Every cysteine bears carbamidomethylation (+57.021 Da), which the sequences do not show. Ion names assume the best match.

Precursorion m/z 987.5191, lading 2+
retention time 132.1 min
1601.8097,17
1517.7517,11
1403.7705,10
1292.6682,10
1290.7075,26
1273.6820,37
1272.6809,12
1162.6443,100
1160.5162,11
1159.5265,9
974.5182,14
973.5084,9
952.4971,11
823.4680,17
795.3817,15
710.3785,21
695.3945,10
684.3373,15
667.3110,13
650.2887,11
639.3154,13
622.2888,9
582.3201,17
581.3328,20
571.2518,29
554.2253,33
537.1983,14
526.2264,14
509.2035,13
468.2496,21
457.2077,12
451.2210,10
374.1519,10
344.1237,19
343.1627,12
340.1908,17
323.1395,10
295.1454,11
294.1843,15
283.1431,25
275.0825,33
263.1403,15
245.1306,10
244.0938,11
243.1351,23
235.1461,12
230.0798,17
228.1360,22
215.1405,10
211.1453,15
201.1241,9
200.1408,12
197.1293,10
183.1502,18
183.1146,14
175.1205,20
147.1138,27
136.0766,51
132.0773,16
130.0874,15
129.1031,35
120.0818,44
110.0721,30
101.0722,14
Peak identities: 147.1138: y1, 294.1843: y2, 468.2496: y4, 581.3328: y5, 710.3785: y6, 823.4680: y7, 952.4971: y8, 1162.6443: y10, 1290.7075: y11, 228.1360: b2, 343.1627: b3, 457.2077: b4, 571.2518: b5, 684.3373: b6, 129.1031: y1-H2O, 130.0874: y1-NH3, 451.2210: y4-NH3, 1273.6820: y11-NH3, 554.2253: b5-NH3, 667.3110: b6-NH3, 200.1408: a2, 183.1146: internal LS-H2O, 183.1502: internal PI-CO, 201.1241: internal LS, 211.1453: internal PI, 215.1405: internal IE-CO, 230.0798: internal ND, 243.1351: internal IE, 340.1908: internal PIE, 344.1237: internal NDN, 582.3201: internal PIEIE, 101.0722: imm Q, 120.0818: imm F
Peptide candidates:
- LNDNNIQPIEIELSSFK (prob. 99%)
Calculated mass: 1973.0106 Da; Precursor error: +6.6 ppm; From protein: Spermine synthase (CAALFM_C113330CA, Q5AL17); Residues: 27-43; Species: Candida albicans; Precursor neutral mass: 1973.024 Da; Order not shown by the fragments: L1-N2, P8-I9

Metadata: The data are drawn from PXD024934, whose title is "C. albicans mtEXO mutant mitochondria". Source species: Candida albicans. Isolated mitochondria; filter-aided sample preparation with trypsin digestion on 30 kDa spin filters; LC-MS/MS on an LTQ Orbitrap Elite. The sample: material: isolated mitochondria; extract: FASP trypsin digest. The peptides result from digestion with trypsin. The measurements used LTQ Orbitrap Elite as the mass spectrometer and HCD for fragmentation.